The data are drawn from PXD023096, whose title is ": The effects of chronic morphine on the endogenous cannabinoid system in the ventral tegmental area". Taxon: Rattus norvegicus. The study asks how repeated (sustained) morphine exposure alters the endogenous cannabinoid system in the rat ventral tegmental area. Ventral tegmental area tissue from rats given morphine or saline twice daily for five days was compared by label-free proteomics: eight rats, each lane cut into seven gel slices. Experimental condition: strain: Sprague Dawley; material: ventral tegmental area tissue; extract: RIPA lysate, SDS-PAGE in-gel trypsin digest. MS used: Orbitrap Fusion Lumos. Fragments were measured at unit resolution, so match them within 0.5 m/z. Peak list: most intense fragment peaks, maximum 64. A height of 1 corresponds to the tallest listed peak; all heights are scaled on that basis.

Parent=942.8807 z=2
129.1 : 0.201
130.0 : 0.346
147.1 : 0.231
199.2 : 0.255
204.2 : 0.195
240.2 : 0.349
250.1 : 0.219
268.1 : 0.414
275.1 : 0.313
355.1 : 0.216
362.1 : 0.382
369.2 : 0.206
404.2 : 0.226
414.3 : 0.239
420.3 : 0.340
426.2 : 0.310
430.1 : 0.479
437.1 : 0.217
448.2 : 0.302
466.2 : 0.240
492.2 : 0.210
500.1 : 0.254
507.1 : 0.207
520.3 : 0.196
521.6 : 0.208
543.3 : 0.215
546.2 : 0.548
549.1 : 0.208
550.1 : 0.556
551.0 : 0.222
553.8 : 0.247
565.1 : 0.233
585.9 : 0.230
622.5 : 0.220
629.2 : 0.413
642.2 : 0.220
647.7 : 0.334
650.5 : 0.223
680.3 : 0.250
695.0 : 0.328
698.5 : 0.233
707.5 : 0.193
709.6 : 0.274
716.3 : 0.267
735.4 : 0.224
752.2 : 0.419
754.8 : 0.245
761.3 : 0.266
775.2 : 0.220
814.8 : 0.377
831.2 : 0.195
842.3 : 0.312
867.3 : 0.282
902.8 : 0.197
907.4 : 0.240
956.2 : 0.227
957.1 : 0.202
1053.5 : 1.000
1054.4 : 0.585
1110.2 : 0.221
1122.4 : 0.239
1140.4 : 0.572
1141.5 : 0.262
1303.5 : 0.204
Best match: ESS[Phospho]PTYSPGFSDSTSGAK (0.70); ES[Phospho]SPTYSPGFSDSTSGAK (0.25); ESSPT[Phospho]YSPGFSDSTSGAK (0.05)
Source protein: Microtubule-associated protein 1B (Map1b, P15205); Position in protein: 1784-1801; Precursor neutral mass: 1883.747 Da
Assigned peaks (best match):
129.1 y1-H2O
147.1 y1
275.1 y3
362.1 y4
550.1 y6
551.0 y6 13C
752.2 y8
831.2 b8-H3PO4
956.2 y10
1053.5 y11
1054.4 y11 13C
1122.4 b11-H3PO4 or y12-H2O
1140.4 y12
1141.5 y12 13C
1303.5 y13